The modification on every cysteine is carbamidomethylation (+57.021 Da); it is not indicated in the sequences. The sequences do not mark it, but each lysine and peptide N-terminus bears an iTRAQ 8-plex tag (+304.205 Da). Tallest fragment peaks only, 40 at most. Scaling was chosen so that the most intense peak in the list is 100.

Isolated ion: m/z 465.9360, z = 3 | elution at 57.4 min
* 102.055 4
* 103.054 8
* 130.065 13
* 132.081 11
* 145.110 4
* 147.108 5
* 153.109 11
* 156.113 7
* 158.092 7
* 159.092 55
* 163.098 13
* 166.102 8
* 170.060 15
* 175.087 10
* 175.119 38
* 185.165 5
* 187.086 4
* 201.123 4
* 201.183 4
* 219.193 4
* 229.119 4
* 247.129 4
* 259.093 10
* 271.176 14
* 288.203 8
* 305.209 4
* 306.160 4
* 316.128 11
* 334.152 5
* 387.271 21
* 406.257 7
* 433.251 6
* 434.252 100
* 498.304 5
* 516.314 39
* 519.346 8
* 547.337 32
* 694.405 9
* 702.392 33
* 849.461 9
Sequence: EIFWEVLR
Probability: 99%
Theoretical neutral mass: 1394.7865 Da
Explained intensity: 74%
Bonds covered: 7 of 7
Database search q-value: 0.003
Protein match: phosphoenolpyruvate carboxylase (PCOR1329_LOCUS59042, A0ABN9VP32)
Precursor neutral mass: 1394.786 Da
Order not fixed by the main ion series: none
Interpreted peaks: b1 (434.252); Imm-W (159.092); y4 (516.314); y1 (175.119); y5 (702.392); b2 (547.337); y3 (387.271); y2-NH3 (271.176); int WE (316.128); b3 (694.405); y6 (849.461); a2 (519.346); y2 (288.203); a1 (406.257); y1-NH3 (158.092); y4-H2O (498.304); int FW (334.152); int EV (229.119); int EV-CO (201.123); int FW-CO (306.160); Imm-E (102.055)

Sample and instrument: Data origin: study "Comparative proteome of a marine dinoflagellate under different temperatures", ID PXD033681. The sample was taken from Prorocentrum donghaiense. Sample details: material: cells; medium: K medium in filtered seawater (30 psu); itraq mix: 19, 22, 25 and 28 °C, two biological replicates each. The protease here was trypsin. MS2 spectra: HCD, acquired on Q Exactive.